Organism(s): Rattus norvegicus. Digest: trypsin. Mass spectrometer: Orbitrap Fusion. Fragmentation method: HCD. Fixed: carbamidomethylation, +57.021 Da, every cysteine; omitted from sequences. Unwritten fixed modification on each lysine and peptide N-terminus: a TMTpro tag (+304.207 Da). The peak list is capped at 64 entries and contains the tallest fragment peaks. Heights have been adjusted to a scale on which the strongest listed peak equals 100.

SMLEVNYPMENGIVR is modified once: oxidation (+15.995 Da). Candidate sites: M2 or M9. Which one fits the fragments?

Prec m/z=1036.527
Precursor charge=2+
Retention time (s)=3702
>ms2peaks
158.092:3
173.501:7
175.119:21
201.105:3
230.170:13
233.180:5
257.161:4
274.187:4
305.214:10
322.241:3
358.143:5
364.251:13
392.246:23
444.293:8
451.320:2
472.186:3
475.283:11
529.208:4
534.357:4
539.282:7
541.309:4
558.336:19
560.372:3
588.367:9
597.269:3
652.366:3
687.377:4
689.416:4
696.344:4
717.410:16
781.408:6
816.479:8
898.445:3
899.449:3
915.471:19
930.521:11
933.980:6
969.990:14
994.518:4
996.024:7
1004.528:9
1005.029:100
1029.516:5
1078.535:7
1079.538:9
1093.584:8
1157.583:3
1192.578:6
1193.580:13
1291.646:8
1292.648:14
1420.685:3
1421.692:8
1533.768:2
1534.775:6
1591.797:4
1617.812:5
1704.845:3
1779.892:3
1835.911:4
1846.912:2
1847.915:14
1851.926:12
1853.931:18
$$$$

y8 at 915.471, y9 at 1078.535 and y11 at 1291.646 can be explained by M2 but not by M9. The modified residue is M2: SM(+15.99)LEVNYPMENGIVR.

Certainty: 99%
Fragment matches: 392.246 is b1, 175.119 is y1, 558.336 is y5, 915.471 is y8, 717.410 is b4-CH4SO, 364.251 is a1, 930.521 is b6-CH4SO, 475.283 is b2-CH4SO, 305.214 is intact tag, 1004.528 is precursor-CH4SO^2, 588.367 is b3-CH4SO, 1079.538 is y9+i, 816.479 is b5-CH4SO, 1291.646 is y11, 444.293 is y4, 1093.584 is b7-CH4SO, 1078.535 is y9, 539.282 is b2, 781.408 is b4, 1192.578 is y10, 358.143 is int(PME), 541.309 is y5-NH3, 994.518 is b6, 257.161 is y2-NH3, 529.208 is int(PMENG), 274.187 is y2, 687.377 is y6, 1157.583 is b7, 1420.685 is y12, 899.449 is y8-NH3+i, 652.366 is b3, 158.092 is y1-NH3, 898.445 is y8-NH3, 472.186 is int(PMEN), 1533.768 is y13